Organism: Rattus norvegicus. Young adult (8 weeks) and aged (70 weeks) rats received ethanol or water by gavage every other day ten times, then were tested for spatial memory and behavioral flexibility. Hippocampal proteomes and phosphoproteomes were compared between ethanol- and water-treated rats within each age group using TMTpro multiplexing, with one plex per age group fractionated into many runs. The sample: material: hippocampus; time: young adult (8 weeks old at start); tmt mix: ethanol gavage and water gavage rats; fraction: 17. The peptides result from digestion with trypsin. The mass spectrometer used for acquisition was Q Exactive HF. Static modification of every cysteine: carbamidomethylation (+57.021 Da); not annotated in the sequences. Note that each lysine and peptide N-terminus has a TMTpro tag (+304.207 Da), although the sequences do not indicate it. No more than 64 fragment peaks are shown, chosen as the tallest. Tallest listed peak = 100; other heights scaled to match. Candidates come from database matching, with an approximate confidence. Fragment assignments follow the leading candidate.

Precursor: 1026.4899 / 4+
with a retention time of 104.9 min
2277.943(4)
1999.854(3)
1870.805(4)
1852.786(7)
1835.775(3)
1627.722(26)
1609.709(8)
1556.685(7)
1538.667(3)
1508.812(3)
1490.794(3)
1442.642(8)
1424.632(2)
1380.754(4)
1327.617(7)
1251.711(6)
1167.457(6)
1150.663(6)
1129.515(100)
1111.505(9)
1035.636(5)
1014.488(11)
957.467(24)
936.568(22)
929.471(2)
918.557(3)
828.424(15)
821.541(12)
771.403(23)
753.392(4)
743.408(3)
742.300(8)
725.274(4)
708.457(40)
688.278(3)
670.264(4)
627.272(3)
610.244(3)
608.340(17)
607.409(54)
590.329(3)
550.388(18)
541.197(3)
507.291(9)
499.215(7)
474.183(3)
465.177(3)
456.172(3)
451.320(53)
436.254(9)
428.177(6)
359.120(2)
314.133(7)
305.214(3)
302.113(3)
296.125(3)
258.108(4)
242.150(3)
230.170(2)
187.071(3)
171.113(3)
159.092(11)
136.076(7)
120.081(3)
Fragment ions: immonium F 120.081, immonium Y 136.076, immonium W 159.092, internal-GE 187.071, internal-LQ 242.150, internal-QE 258.108, internal-DPT-18 296.125, internal-DW 302.113, whole tag 305.214, internal-DPT 314.133, internal-GEGD 359.120, internal-PTDN 428.177, b1 436.254, y1 451.320, internal-YDW 465.177, internal-QETD 474.183, internal-PTDNA 499.215, b2 507.291, y2 550.388, b3-18 590.329, y3 607.409, b3 608.340, internal-PTDNAQ 627.272, y4 708.457, a4 743.408, b4-18 753.392, b4 771.403, y5 821.541, b5 828.424, y6-18 918.557, a6 929.471, y6 936.568, b6 957.467, b7 1014.488, y7 1035.636, b8-18 1111.505, b8 1129.515, y8 1150.663, y9 1251.711, b10 1327.617, y10 1380.754, b11-18 1424.632, b11 1442.642, y11-18 1490.794, y11 1508.812, b12-18 1538.667, b12 1556.685, b13-18 1609.709, b13 1627.722, b15-18 1852.786, b15 1870.805, b16-18 1999.854, b18-18 2277.943
Assignment: MATYGEGDPTDNAQDFYDWLQETDVDLTGVK [0.99]
Molecular formula: C168[13C]14H270N38[15N]4O63S; Calculated monoisotopic mass: 4101.9287 Da; Mass error: +0.4 ppm; Matched intensity: 94%; From protein: NADPH--cytochrome P450 reductase (Por, P00388); Residues: 137-167